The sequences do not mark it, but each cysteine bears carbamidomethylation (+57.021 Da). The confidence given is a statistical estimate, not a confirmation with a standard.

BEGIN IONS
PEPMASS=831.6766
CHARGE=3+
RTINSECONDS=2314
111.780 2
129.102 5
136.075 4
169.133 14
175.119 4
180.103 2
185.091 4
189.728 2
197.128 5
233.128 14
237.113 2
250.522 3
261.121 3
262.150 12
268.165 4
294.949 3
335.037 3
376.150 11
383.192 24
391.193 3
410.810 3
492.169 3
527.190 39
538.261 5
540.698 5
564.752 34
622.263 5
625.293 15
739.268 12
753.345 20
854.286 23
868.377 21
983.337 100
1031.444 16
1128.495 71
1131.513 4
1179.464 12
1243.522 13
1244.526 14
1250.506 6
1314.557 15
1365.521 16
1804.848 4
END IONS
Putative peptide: [-17.0265]-QYHDPDDEPVADPYDQSFESR
Confidence: 0.99
Mods: cyclisation to pyroglutamate on the N-terminus; Theoretical neutral mass: 2492.0040 Da; Error: +1.6 ppm; Explained intensity: 91%; Source protein: Mitogen-activated protein kinase 14 (MAPK14, Q16539); Order not fixed by the main ion series: Q1-D4, P5-D6
Labelled peaks: 175.119: y1 | 262.150: y2 | 391.193: y3 | 538.261: y4 | 625.293: y5 | 753.345: y6 | 868.377: y7 | 1031.444: y8 | 1128.495: y9 | 564.752: y9++ | 1243.522: y10 | 622.263: y10++ | 1314.557: y11 | 527.190: b4 | 739.268: b6 | 854.286: b7 | 983.337: b8 | 492.169: b8++ | 540.698: b9++ | 1179.464: b10 | 1365.521: b12 | 261.121: y4-NH3++ | 169.133: internal PV-CO | 197.128: internal PV | 268.165: internal PVA | 376.150: internal DPY | 383.192: internal PVAD | 136.075: Imm-Y | 1244.526: y10 isotope

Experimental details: Derived from Homo sapiens. Fragmentation by HCD.